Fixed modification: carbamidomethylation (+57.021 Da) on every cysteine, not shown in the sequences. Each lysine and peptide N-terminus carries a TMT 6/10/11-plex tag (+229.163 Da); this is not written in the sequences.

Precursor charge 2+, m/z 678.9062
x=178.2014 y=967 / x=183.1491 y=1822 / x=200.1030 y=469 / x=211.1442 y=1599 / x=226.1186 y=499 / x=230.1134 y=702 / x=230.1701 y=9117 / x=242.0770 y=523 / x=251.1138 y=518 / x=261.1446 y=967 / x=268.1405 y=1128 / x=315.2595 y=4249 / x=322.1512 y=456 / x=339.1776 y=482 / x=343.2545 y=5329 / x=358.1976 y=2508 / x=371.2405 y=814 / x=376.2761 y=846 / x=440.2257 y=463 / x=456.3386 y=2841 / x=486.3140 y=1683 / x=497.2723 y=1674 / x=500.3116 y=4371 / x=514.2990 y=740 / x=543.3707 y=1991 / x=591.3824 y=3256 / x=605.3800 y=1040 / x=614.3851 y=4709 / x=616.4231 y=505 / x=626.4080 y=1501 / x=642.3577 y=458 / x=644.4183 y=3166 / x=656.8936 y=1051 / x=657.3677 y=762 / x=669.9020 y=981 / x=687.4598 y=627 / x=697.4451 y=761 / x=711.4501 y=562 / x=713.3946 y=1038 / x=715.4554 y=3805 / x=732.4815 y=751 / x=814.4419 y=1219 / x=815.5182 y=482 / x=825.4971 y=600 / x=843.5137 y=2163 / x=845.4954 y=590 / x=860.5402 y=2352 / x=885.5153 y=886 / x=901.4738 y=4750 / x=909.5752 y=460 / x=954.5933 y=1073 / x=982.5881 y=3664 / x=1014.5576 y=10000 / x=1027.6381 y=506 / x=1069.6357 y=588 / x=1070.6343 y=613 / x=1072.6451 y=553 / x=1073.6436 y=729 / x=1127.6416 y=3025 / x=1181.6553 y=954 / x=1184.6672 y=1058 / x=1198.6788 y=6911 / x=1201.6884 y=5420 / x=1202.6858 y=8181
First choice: ILSTAQRPLE
Conf.: 99%
Modified residues: only the fixed ones; Elemental formula: C57[13C]4H106N15[15N]O18; Calculated mass: 1355.7976 Da; Mass error: +0.2 ppm; Intensity explained: 58%; Bonds covered: 9 of 9; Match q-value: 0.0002; Protein: Xylulose kinase (Xylb, Q3TNA1); Taxon: Mus musculus; Measured neutral mass: 1355.798 Da
Fragment matches:
x=178.2014 y=967 = none / x=183.1491 y=1822 = int(PL-CO) / x=200.1030 y=469 = int(AQ) / x=211.1442 y=1599 = int(PL) / x=226.1186 y=499 = none / x=230.1134 y=702 = none / x=230.1701 y=9117 = cleaved tag / x=242.0770 y=523 = none / x=251.1138 y=518 = none / x=261.1446 y=967 = y2 / x=268.1405 y=1128 = none / x=315.2595 y=4249 = a1 / x=322.1512 y=456 = none / x=339.1776 y=482 = none / x=343.2545 y=5329 = b1 / x=358.1976 y=2508 = y3 / x=371.2405 y=814 = none / x=376.2761 y=846 = none / x=440.2257 y=463 = none / x=456.3386 y=2841 = b2 / x=486.3140 y=1683 = none / x=497.2723 y=1674 = y4-NH3 / x=500.3116 y=4371 = b7++ / x=514.2990 y=740 = y4 / x=543.3707 y=1991 = b3 / x=591.3824 y=3256 = none / x=605.3800 y=1040 = b9++ / x=614.3851 y=4709 = none / x=616.4231 y=505 = a4 / x=626.4080 y=1501 = b4-H2O / x=642.3577 y=458 = y5 / x=644.4183 y=3166 = b4 / x=656.8936 y=1051 = none / x=657.3677 y=762 = none / x=669.9020 y=981 = prec-H2O++ / x=687.4598 y=627 = a5 / x=697.4451 y=761 = b5-H2O / x=711.4501 y=562 = none / x=713.3946 y=1038 = y6 / x=715.4554 y=3805 = b5 / x=732.4815 y=751 = none / x=814.4419 y=1219 = y7 / x=815.5182 y=482 = a6 / x=825.4971 y=600 = b6-H2O / x=843.5137 y=2163 = b6 / x=845.4954 y=590 = none / x=860.5402 y=2352 = none / x=885.5153 y=886 = none / x=901.4738 y=4750 = y8 / x=909.5752 y=460 = none / x=954.5933 y=1073 = none / x=982.5881 y=3664 = b7-NH3 / x=1014.5576 y=10000 = y9 / x=1027.6381 y=506 = none / x=1069.6357 y=588 = none / x=1070.6343 y=613 = none / x=1072.6451 y=553 = none / x=1073.6436 y=729 = none / x=1127.6416 y=3025 = none / x=1181.6553 y=954 = none / x=1184.6672 y=1058 = none / x=1198.6788 y=6911 = none / x=1201.6884 y=5420 = none / x=1202.6858 y=8181 = none

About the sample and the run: The biological source of the sample is Mus musculus. Experimental condition: run type: fraction series; material: liver; genotype: Hlcs floxed; time: 24 h fasted; tmt mix: eGFP-injected control and iCre-injected Hlcs liver knockout; fraction: 5. The protein sample was treated with trypsin for digestion. Peptides were fragmented with HCD and the spectra were recorded on Orbitrap Fusion Lumos.